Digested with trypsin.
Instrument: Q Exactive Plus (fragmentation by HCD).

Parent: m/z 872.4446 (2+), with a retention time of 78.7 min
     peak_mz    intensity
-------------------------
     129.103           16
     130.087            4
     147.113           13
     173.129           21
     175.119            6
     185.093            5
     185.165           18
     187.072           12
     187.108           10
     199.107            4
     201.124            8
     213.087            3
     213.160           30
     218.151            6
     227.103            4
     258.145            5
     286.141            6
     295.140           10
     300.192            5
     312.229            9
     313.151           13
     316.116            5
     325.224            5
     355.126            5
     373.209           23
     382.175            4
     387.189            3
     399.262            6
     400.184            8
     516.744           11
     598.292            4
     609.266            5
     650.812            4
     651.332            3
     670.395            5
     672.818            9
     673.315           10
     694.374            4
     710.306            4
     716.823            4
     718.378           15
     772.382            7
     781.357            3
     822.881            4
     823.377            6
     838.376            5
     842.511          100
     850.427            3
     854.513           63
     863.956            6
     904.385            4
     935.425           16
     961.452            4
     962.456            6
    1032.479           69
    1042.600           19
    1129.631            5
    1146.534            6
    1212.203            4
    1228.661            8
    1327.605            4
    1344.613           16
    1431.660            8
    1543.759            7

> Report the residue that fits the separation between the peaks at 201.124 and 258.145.
The interval measures 57.021 and matches glycine (G), residue mass 57.021.

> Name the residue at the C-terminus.
Lysine, K.

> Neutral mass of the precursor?
1742.875 Da, where the mass equals 2 times (m/z − 1.00728).

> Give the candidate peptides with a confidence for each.
TVGEEGEPVKPFTPEK
Chance of being right: 99%

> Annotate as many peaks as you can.
mz,ion
147.113,y1
373.209,y3
718.378,y6
1042.600,y9
1228.661,y11
1543.759,y14
772.382,y14^2+
201.124,b2
258.145,b3
387.189,b4
129.103,y1-H2O
130.087,y1-NH3
173.129,a2

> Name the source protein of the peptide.
HSPB1-associated protein 1 (Hspbap1, Q8BK58), residues 17 to 32.

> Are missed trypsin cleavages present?
There are none.